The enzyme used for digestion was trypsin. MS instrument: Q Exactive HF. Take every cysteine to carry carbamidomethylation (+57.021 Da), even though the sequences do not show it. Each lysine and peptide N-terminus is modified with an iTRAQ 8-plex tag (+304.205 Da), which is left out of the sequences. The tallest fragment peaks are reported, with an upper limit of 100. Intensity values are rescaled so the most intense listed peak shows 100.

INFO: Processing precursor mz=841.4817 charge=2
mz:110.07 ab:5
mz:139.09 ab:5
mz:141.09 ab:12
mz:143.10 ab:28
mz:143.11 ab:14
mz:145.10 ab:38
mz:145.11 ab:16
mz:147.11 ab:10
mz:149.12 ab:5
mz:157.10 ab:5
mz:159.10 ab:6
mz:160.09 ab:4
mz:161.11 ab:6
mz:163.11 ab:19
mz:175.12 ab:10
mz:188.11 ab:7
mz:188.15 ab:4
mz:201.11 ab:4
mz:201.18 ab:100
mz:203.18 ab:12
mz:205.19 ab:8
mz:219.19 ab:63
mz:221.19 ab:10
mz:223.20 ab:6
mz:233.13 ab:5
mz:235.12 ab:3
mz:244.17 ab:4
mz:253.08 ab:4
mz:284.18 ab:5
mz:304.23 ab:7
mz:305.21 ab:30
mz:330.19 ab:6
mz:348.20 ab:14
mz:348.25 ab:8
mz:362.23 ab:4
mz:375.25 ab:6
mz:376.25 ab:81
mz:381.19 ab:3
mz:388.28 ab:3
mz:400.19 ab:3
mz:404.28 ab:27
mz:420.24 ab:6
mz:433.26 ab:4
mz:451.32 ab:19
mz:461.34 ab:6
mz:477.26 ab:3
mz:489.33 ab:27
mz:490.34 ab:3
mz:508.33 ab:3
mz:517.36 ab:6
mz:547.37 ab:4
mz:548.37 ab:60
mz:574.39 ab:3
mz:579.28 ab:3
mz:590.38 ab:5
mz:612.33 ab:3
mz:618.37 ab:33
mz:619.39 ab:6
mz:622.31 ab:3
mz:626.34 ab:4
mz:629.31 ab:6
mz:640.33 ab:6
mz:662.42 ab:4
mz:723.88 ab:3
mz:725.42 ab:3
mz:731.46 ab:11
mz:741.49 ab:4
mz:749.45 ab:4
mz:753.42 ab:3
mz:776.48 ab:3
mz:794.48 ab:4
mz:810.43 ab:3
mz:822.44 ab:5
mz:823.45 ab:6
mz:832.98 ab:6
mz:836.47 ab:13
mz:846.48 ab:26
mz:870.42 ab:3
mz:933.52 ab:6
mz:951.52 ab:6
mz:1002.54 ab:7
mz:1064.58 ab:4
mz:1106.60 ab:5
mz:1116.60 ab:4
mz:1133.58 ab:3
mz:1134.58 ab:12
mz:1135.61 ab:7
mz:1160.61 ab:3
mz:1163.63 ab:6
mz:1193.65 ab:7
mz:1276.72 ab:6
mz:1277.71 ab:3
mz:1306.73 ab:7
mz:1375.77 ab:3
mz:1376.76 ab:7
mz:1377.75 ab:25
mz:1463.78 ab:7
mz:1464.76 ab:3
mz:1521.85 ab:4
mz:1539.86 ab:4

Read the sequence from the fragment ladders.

For precursor m/z 841.4817 and charge 2+: neutral mass 1680.949 Da.

The y-ion series, read from the C-terminus, with a start of 19.018 (water plus a proton):
y1 451.32: +432.30 = K(+304.21)
y2 548.37: +97.05 = P
y3 662.42: +114.05 = N
y4 749.45: +87.03 = S
y5 836.47: +87.02 = S
y6 951.52: +115.05 = D
y8 1193.65: +242.13 = a gap consistent with E + L/I
y9 1306.73: +113.08 = L/I
MH+ exceeds the last y ion by 375.23, corresponding to A with the terminal +304.21

In the b series, reading runs from the N-terminus and begins at a proton (1.007):
b1 376.25: +375.24 = A with the terminal +304.21
b2 489.33: +113.08 = L/I
b3 618.37: +129.04 = E
b4 731.46: +113.09 = L/I
b5 846.48: +115.02 = D
b6 933.52: +87.04 = S
b8 1134.58: +201.06 = a gap consistent with N + S
The whole peptide (MH+ - H2O) lies 529.37 above the last b ion, matching a gap consistent with K(+304.21) + P

AIELDSSNPK is the matched peptide, and its calculated mass is 1680.951 Da. These steps cannot tell L from I.

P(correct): 99%
Fragment annotation: 376.25: b1 | 548.37: y2 | 618.37: b3 | 489.33: b2 | 846.48: b5 | 451.32: y1 | 836.47: y5 | 1134.58: b8 | 731.46: b4 | 348.25: a1 | 1306.73: y9 | 1002.54: b7-H2O | 1193.65: y8 | 951.52: y6 | 461.34: a2 | 933.52: b6 | 832.98: parent-NH3^2 | 1106.60: a8 | 590.38: a3 | 662.42: y3 | 1064.58: y7 | 1116.60: b8-H2O | 749.45: y4